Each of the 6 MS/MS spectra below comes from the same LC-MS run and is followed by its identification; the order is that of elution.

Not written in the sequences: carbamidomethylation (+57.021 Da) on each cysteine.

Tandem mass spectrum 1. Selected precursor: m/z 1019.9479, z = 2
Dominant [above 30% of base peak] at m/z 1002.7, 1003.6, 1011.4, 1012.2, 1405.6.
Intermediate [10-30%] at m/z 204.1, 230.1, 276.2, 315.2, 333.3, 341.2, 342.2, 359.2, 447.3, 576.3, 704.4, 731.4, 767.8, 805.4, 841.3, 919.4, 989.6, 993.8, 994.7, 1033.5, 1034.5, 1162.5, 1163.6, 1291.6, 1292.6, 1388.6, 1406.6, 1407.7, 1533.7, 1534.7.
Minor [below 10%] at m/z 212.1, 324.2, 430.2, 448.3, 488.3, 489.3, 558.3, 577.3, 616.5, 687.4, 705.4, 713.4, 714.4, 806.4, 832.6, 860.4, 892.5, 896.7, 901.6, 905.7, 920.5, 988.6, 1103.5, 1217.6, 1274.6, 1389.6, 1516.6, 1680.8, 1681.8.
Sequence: QTEFKNEENNTQENEGK
Match confidence: confident, 99%
Peak annotations:
ion	m/z
y2+	204.1
b2-H2O+	212.1
b2+	230.1
y3-H2O+	315.2
y3+	333.3
b3-H2O+	341.2
b3+	359.2
y4-NH3+	430.2
y4+	447.3
y4+ isotope	448.3
b4-H2O+	488.3
y5-H2O+	558.3
y5+	576.3
y5+ isotope	577.3
b5-H2O+	616.5
y6-NH3+	687.4
y6+	704.4
y6+ isotope	705.4
b6-NH3+	731.4
y7+	805.4
y7+ isotope	806.4
b7-NH3+	860.4
y8-H2O+	901.6
y15++	905.7
y8+	919.4
y8+ isotope	920.5
b8-H2O+	988.6
b8-NH3+	989.6
parent-H2O++	1011.4
y9+	1033.5
y9+ isotope	1034.5
b9-NH3+	1103.5
y10+	1162.5
y10+ isotope	1163.6
b10-NH3+	1217.6
y11-NH3+	1274.6
y11+	1291.6
y11+ isotope	1292.6
y12-NH3+	1388.6
y12-NH3+ isotope	1389.6
y12+	1405.6
y12+ isotope	1406.6
y13-NH3+	1516.6
y13+	1533.7
y13+ isotope	1534.7
y14+	1680.8
y14+ isotope	1681.8

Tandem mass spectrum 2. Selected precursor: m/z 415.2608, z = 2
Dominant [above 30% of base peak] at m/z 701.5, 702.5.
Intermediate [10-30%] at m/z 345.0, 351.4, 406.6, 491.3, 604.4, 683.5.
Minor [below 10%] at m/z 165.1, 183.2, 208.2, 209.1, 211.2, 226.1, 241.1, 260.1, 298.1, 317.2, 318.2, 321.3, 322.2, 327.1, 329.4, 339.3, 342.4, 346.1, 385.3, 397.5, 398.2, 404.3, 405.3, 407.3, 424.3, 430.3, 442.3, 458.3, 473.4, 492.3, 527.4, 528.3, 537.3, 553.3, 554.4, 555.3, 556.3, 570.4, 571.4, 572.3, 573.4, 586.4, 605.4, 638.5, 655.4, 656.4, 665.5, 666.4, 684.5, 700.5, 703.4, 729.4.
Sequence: KPLSSGLK
Match confidence: confident, 99%
Peak annotations:
ion	m/z
b2+	226.1
y3+	317.2
b3-H2O+	321.3
y7++	351.4
y4+	404.3
y4+ isotope	405.3
parent-H2O++	406.6
y5+	491.3
y5+ isotope	492.3
b6-NH3+	553.3
b6+	570.4
b6+ isotope	571.4
y6+	604.4
y6+ isotope	605.4
a7+	655.4
b7-H2O+	665.5
b7+	683.5
y7+	701.5
y7+ isotope	702.5

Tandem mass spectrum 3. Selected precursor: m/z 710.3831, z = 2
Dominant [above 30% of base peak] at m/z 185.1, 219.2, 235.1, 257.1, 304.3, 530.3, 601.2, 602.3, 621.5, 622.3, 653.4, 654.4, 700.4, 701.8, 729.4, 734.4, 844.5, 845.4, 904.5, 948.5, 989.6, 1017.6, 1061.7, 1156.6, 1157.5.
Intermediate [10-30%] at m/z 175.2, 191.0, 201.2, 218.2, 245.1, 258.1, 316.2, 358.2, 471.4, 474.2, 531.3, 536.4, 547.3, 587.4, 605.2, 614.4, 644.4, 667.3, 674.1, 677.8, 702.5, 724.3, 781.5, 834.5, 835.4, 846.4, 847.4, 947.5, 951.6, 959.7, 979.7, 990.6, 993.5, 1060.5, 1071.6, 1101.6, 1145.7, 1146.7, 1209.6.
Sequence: DRSDIIFGIQQK
Match confidence: fairly confident, 90%
Peak annotations:
ion	m/z
y2-H2O+	257.1
b4+	474.2
b5+	587.4
b6+	700.4
parent-H2O++	701.8
b7+	847.4
b8+	904.5
b9+	1017.6
y9+	1061.7
b10+	1145.7
b10+ isotope	1146.7

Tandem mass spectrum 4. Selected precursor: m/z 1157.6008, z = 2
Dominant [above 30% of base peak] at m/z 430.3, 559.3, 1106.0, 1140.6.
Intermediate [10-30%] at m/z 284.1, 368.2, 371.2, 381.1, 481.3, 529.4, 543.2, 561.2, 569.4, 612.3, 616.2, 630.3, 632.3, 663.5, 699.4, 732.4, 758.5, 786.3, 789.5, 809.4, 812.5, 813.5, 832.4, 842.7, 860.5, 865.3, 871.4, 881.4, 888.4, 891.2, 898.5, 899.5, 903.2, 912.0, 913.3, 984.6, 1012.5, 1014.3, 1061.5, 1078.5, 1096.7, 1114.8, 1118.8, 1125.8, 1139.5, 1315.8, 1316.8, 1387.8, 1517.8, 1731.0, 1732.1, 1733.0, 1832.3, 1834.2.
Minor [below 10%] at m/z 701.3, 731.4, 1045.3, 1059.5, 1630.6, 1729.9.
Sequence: LQEIVTDEAGYGQVLETAIHK
Match confidence: fairly confident, 90%
Peak annotations:
ion	m/z
y2+	284.1
b3+	371.2
y5+	569.4
y14++	758.5
y12+	1315.8
y12+ isotope	1316.8
b13-NH3+	1387.8
y15+	1630.6

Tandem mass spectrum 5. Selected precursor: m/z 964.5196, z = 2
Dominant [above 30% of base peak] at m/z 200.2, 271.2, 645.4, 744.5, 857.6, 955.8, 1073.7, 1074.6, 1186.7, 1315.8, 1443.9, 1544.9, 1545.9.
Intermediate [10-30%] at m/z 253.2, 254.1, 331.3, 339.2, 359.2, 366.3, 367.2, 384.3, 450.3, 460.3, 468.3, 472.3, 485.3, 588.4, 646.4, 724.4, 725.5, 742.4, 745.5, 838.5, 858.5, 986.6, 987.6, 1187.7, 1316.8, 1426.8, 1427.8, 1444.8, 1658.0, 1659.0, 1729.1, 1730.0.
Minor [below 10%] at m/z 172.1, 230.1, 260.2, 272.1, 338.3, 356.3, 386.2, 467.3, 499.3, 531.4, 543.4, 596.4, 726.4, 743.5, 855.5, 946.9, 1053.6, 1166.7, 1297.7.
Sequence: QAAITQEISEIVGGAEALK
Match confidence: confident, 99%
Peak annotations:
ion	m/z
a2+	172.1
b2+	200.2
b3-H2O+	253.2
b3-NH3+	254.1
y2+	260.2
b3+	271.2
y3+	331.3
a4+	356.3
b4-H2O+	366.3
b4-NH3+	367.2
b4+	384.3
y4+	460.3
b5-H2O+	467.3
b5-NH3+	468.3
b5+	485.3
y5+	531.4
y6+	588.4
b6-NH3+	596.4
y7+	645.4
y7+ isotope	646.4
b7-H2O+	724.4
b7-NH3+	725.5
b7+	742.4
b7+ isotope	743.5
y8+	744.5
y8+ isotope	745.5
b8-NH3+	838.5
b8+	855.5
y9+	857.6
y9+ isotope	858.5
parent-H2O++	955.8
y10+	986.6
y10+ isotope	987.6
b10-H2O+	1053.6
y11+	1073.7
y11+ isotope	1074.6
b11-H2O+	1166.7
y12+	1186.7
y12+ isotope	1187.7
y13-H2O+	1297.7
y13+	1315.8
y13+ isotope	1316.8
y14-NH3+	1426.8
y14-NH3+ isotope	1427.8
y14+	1443.9
y14+ isotope	1444.8
y15+	1544.9
y15+ isotope	1545.9
y16+	1658.0
y16+ isotope	1659.0
y17+	1729.1
y17+ isotope	1730.0

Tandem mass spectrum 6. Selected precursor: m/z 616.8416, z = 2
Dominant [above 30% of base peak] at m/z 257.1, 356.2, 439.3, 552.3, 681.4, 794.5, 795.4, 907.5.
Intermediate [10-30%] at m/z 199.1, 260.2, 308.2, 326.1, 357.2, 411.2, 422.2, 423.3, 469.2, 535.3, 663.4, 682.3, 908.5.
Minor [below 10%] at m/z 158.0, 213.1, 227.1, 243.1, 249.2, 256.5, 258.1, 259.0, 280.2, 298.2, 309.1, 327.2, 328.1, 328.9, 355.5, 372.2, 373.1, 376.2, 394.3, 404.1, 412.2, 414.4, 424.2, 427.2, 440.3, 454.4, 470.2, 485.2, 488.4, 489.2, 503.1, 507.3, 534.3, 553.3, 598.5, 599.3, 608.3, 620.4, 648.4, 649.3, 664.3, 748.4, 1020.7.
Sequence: (-17.03)-QTILLEEYIK
Match confidence: confident, 99%
Peak annotations:
ion	m/z
b2+	213.1
y2-NH3+	243.1
y2+	260.2
a3+	298.2
b3-H2O+	308.2
b3+	326.1
a4+	411.2
b4-NH3+	422.2
y3+	423.3
y3+ isotope	424.2
b4+	439.3
b4+ isotope	440.3
y7++	454.4
b5-NH3+ or y4-NH3+	535.3
y4+ or b5+	552.3
b6-H2O+ or y5-H2O+	663.4
y5+	681.4
y5+ isotope	682.3
y6+	794.5
y6+ isotope	795.4
y7+	907.5
y7+ isotope	908.5
y8+	1020.7

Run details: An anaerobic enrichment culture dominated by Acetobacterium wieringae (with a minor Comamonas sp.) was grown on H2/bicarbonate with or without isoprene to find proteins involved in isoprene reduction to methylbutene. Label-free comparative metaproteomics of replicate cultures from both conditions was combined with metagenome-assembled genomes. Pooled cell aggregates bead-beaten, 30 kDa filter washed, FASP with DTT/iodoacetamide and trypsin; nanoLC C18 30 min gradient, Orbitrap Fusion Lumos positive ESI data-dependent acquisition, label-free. Sample conditions: organism: enrichment culture (Acetobacterium wieringae and Comamonas sp.); material: cells; medium: H2/bicarbonate minimal medium; treatment: isoprene; time: 10 days. Digest: trypsin. Acquisition: HCD on Orbitrap Fusion Lumos. The fragment scans are low resolution (about ±0.5 m/z).